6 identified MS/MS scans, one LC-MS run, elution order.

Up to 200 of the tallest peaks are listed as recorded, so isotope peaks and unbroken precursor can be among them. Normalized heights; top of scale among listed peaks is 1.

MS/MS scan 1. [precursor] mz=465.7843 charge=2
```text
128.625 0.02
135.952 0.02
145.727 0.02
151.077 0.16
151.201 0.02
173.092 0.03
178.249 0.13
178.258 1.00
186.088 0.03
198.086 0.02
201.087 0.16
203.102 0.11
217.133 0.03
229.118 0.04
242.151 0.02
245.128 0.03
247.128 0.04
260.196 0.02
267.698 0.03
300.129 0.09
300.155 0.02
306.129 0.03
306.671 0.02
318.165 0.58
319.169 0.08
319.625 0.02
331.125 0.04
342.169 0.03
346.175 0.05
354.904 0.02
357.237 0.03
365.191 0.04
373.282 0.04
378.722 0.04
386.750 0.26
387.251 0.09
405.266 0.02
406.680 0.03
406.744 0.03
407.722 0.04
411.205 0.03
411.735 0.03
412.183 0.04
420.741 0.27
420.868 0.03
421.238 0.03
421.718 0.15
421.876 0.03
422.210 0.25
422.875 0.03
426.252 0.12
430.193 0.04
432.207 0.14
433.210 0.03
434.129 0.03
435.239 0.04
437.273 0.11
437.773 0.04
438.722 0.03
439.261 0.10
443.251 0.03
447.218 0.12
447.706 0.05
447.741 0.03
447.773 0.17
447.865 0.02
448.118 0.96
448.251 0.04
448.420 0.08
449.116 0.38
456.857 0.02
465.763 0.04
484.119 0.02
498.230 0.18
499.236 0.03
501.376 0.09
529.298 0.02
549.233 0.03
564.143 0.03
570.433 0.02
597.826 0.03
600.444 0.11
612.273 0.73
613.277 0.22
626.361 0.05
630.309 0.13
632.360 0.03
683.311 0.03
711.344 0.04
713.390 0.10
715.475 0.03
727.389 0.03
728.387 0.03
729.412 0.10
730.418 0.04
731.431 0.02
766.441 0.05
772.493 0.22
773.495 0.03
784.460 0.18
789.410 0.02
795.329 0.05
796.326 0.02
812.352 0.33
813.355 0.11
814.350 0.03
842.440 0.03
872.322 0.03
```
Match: GTGDVKLLK
Posterior probability: 90%
Competing matches: nothing close
Backbone bonds with an ion: 8 of 8; Species: Homo sapiens; Residues the ladder does not order: none
What each peak is: 198.086 b3-H2O, 260.196 y2, 331.125 b4, 373.282 y3, 386.750 y7^2+, 387.251 y7^2+ M+1, 412.183 b5-H2O, 430.193 b5, 437.273 y8^2+, 437.773 y8^2+ M+1, 501.376 y4, 600.444 y5, 715.475 y6, 766.441 b8-H2O, 772.493 y7, 773.495 y7 M+1, 784.460 b8
Probably mixed in: GQNPTNAEV, 2+, precursor 465.22. Ions: 186.088 b2, 247.128 y2, 300.129 b3, 318.165 y3, 432.207 y4, 498.230 b5, 612.273 b6, 630.309 y6, 683.311 b7, 812.352 b8

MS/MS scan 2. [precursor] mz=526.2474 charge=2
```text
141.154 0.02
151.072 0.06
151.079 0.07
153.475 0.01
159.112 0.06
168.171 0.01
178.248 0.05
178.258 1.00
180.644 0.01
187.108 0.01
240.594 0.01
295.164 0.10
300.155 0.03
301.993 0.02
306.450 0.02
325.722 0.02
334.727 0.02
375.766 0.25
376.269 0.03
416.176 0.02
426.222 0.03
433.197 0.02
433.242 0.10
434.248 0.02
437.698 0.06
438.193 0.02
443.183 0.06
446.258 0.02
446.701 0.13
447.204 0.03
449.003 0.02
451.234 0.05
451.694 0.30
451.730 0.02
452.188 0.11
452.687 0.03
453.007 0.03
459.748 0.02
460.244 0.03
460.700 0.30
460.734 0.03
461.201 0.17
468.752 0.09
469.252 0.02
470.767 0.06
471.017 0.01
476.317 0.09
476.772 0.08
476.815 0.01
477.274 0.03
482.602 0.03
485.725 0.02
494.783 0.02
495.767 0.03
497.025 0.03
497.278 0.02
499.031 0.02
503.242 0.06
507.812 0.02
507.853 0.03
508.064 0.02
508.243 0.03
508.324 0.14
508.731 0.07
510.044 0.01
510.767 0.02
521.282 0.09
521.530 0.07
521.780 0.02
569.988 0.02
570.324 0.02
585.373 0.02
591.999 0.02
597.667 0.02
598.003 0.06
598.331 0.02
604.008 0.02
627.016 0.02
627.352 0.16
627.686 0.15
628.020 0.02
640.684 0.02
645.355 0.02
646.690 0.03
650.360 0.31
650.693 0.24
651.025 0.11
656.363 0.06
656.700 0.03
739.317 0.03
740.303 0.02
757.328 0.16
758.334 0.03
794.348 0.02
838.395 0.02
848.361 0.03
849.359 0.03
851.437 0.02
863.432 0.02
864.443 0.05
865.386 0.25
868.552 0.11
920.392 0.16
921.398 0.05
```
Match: SVAM[+15.9949]HTNYL
Posterior probability: 98%
Competing matches: nothing close
Backbone bonds with an ion: 4 of 8; Species: Homo sapiens; Residues the ladder does not order: S1-V2, M4-N7
What each peak is: 159.112 a2, 187.108 b2, 295.164 y2, 433.197 y7^2+, 451.694 b8-H2O^2+, 452.188 b8-NH3^2+, 452.687 b8-NH3^2+ M+1, 460.700 b8^2+, 461.201 b8^2+ M+1, 739.317 b7-H2O, 740.303 b7-NH3, 757.328 b7, 758.334 b7 M+1, 794.348 y6, 848.361 y7-NH3, 849.359 y7-NH3 M+1, 865.386 y7, 920.392 b8, 921.398 b8 M+1

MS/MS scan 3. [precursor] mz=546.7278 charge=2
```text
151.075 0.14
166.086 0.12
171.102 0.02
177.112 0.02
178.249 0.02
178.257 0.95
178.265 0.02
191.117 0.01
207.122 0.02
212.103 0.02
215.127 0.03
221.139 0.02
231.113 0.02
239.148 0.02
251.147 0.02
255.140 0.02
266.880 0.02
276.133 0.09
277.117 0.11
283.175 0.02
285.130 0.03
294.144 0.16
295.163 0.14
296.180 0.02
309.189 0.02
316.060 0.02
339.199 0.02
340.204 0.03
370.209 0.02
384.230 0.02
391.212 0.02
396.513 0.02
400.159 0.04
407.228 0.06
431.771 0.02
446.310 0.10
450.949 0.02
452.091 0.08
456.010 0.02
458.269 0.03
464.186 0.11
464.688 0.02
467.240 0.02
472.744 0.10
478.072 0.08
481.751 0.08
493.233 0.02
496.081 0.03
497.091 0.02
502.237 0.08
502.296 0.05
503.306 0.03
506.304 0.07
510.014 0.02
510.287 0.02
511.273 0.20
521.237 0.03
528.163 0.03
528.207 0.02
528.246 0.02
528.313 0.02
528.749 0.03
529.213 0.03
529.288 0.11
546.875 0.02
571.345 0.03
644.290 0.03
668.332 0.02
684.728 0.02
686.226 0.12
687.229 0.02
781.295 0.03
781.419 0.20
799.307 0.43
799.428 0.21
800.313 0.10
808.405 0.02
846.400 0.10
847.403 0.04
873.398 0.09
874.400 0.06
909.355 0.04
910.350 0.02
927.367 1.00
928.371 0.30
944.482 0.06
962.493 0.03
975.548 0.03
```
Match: GPGDDDEIQF
Posterior probability: 90%
Competing matches: nothing close
Backbone bonds with an ion: 4 of 9; Residues the ladder does not order: G1-G3, D4-E7
What each peak is: 166.086 y1, 212.103 b3, 276.133 y2-H2O, 277.117 y2-NH3, 294.144 y2, 407.228 y3, 686.226 b7, 687.229 b7 M+1, 781.295 b8-H2O, 799.307 b8, 800.313 b8 M+1, 909.355 b9-H2O, 910.350 b9-H2O M+1, 927.367 b9, 928.371 b9 M+1

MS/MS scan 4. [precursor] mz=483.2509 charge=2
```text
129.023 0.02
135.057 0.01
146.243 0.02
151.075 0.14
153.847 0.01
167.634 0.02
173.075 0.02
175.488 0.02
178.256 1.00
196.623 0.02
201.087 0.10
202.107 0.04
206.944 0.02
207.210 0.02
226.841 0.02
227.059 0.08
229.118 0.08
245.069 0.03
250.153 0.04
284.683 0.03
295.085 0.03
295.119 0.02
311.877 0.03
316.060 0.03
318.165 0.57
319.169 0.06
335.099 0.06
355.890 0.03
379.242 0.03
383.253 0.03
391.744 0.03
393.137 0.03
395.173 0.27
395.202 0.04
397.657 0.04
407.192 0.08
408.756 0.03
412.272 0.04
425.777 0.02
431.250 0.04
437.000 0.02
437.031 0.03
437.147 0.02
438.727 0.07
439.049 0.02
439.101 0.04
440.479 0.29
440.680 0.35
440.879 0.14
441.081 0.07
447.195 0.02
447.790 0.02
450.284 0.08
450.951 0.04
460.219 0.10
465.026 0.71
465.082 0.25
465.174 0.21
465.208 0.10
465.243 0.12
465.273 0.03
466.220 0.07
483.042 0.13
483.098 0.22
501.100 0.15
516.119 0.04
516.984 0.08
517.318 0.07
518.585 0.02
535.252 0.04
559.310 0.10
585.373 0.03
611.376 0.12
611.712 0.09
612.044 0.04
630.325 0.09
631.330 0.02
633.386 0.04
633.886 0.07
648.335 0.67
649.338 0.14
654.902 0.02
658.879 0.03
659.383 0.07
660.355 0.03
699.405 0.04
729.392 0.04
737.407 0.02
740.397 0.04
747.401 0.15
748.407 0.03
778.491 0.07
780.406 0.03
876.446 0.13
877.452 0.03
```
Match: ASFTAGIVEA
Posterior probability: 99%
Competing matches: nothing close
Backbone bonds with an ion: 6 of 9; Species: Homo sapiens; Residues the ladder does not order: A1-F3, A5-G6
What each peak is: 201.087 y2-H2O, 318.165 y3, 319.169 y3 M+1, 407.192 b4, 431.250 y4, 460.219 b5-H2O, 535.252 b6, 559.310 y6, 630.325 b7-H2O, 631.330 b7-H2O M+1, 648.335 b7, 649.338 b7 M+1, 660.355 y7, 729.392 b8-H2O, 747.401 b8, 748.407 b8 M+1, 876.446 b9, 877.452 b9 M+1

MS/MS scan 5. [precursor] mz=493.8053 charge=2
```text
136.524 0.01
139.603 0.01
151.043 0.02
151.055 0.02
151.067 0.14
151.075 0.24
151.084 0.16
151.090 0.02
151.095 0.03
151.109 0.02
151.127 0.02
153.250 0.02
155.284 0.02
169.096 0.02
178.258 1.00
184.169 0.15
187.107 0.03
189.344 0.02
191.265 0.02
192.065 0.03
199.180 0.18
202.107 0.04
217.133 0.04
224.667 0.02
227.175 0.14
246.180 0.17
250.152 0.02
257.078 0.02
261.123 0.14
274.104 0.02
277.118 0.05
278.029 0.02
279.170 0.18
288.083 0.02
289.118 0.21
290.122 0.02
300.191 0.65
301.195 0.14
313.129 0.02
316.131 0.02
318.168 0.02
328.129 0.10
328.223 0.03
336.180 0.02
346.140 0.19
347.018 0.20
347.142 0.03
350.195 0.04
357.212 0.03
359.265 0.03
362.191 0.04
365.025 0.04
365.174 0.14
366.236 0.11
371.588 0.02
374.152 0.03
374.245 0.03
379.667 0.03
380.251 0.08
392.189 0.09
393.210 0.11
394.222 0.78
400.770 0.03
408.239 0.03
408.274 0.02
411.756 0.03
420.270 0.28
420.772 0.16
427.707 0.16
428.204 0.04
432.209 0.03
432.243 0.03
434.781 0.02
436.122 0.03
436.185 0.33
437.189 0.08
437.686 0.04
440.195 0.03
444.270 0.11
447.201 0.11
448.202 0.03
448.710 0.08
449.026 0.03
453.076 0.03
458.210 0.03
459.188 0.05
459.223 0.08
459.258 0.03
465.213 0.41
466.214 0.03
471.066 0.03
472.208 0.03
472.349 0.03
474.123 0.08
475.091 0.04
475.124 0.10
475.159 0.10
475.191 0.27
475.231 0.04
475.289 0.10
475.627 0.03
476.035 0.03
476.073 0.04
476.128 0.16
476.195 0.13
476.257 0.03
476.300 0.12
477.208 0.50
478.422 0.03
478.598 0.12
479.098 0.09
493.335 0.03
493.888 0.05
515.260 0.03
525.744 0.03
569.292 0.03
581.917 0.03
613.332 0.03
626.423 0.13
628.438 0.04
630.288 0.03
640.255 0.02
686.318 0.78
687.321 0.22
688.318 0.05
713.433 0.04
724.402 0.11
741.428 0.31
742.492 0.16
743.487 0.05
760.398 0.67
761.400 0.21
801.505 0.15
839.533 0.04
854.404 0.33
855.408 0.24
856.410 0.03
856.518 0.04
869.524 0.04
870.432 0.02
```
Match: FPNGVLIKV
Posterior probability: 90%
Competing matches: nothing close
Backbone bonds with an ion: 6 of 8; Species: Homo sapiens; Residues the ladder does not order: P2-N3, G4-V5
What each peak is: 217.133 a2, 246.180 y2, 359.265 y3, 411.756 y8-NH3^2+, 420.270 y8^2+, 420.772 y8^2+ M+1, 472.349 y4, 515.260 b5, 628.438 y6, 713.433 a7, 724.402 b7-NH3, 741.428 b7, 839.533 y8, 869.524 b8
Probably mixed in: SVVKVLTEL, 2+, precursor 494.31. Ions: 187.107 b2, 362.191 y3, 626.423 b6, 801.505 y7, 856.518 b8

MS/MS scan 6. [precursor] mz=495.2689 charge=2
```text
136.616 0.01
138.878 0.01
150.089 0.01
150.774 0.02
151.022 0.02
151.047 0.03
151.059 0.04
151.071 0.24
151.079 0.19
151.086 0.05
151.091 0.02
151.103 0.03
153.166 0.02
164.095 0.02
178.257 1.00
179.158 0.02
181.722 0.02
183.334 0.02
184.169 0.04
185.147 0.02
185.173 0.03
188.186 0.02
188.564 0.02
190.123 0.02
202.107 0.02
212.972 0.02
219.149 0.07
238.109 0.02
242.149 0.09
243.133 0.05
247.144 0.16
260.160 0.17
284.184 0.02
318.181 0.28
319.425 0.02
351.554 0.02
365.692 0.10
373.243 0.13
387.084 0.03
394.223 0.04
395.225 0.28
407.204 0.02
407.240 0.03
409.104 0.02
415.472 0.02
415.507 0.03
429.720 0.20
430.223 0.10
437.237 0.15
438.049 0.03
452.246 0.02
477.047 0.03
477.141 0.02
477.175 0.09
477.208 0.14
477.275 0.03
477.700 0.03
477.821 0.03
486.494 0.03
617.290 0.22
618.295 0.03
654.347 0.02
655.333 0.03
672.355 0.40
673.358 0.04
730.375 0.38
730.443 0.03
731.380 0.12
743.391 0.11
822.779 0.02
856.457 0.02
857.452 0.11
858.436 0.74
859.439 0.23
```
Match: FVAPSDIQL
Posterior probability: 99%
Competing matches: nothing close
Backbone bonds with an ion: 5 of 8; Species: Homo sapiens; Residues the ladder does not order: F1-V2, P4-D6
What each peak is: 219.149 a2, 242.149 y2-H2O, 243.133 y2-NH3, 247.144 b2, 260.160 y2, 318.181 b3, 373.243 y3, 617.290 b6, 618.295 b6 M+1, 654.347 y6-H2O, 655.333 y6-NH3, 672.355 y6, 673.358 y6 M+1, 730.375 b7, 731.380 b7 M+1, 743.391 y7, 858.436 b8, 859.439 b8 M+1

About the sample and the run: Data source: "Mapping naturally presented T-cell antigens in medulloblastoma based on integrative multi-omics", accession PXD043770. In terms of species, the sample is from Homo sapiens. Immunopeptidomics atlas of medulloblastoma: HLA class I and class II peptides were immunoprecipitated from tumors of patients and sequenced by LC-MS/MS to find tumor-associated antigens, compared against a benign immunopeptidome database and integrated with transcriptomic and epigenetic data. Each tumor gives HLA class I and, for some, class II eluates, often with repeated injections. The sample: material: brain tumor tissue; clinical group: medulloblastoma; extract: HLA class I immunoprecipitation (W6/32). Keep in mind that nobody digested this sample with a protease before measuring it. Peptides were fragmented with CID and the spectra were recorded on Orbitrap Fusion Lumos.